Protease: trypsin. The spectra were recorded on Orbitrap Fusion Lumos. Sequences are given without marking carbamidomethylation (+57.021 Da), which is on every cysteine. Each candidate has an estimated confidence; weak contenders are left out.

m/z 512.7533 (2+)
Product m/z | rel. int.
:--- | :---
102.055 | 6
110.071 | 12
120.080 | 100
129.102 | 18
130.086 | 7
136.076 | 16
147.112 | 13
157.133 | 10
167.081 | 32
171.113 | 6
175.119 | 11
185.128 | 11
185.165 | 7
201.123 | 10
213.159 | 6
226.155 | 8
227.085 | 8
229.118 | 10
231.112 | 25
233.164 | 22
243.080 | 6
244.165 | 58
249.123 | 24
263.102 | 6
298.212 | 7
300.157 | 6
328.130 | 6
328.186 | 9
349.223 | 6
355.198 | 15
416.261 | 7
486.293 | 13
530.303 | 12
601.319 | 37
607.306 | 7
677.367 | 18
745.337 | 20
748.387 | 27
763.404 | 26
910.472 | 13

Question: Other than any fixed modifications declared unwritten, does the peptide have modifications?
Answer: None.

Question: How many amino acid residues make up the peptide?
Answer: 8 amino acid residues.

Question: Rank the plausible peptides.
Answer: {"EFFDLEPK": "99%"}

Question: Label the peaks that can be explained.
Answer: 147.112: y1, 244.165: y2, 486.293: y4, 601.319: y5, 748.387: y6, 129.102: y1-H2O, 130.086: y1-NH3, 226.155: y2-H2O, 355.198: y3-H2O, 102.055: a1, 249.123: a2, 201.123: internal DL-CO, 229.118: internal DL, 263.102: internal FD, 120.080: imm. F

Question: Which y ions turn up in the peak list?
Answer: y1, y2, y4, y5 and y6.

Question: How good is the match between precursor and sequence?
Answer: The calculated value is m/z 512.7529, and the resulting error is +0.7 ppm.